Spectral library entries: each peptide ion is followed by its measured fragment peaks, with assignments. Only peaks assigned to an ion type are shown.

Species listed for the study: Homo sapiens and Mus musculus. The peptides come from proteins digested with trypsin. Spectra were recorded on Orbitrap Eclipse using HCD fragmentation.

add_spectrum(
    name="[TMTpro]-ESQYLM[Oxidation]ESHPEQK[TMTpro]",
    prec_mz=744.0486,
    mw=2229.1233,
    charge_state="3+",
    peakList=[(1224.605,14,"b8-CH4SO"),(1201.564,7,"b7"),(1137.574,15,"b7-CH4SO"),(1072.531,6,"b6"),(1008.531,13,"b6-CH4SO"),(925.494,41,"b5"),(897.497,8,"a5"),(812.410,81,"b4"),(805.474,100,"y4"),(784.415,26,"a4"),(708.421,16,"y3"),(690.410,7,"y3-H2O"),(649.347,63,"b3"),(631.336,7,"b3-H2O"),(621.353,11,"a3"),(579.378,33,"y2"),(562.352,11,"y2-NH3"),(521.289,15,"b2"),(471.770,6,"y5²⁺"),(462.765,6,"y5-H2O²⁺"),(451.320,52,"y1"),(434.257,26,"b1"),(406.262,8,"a1"),(403.240,9,"y4²⁺"),(355.161,8,"internal-PEQ"),(305.214,35,"intact tag"),(277.085,6,"internal-M[Oxidation]E"),(235.119,6,"internal-HP"),(227.102,11,"internal-PE"),(225.098,8,"internal-SH"),(199.108,13,"internal-PE-CO"),(197.103,13,"internal-SH-CO"),(136.076,27,"imm. Y")]
)
How sure: 99%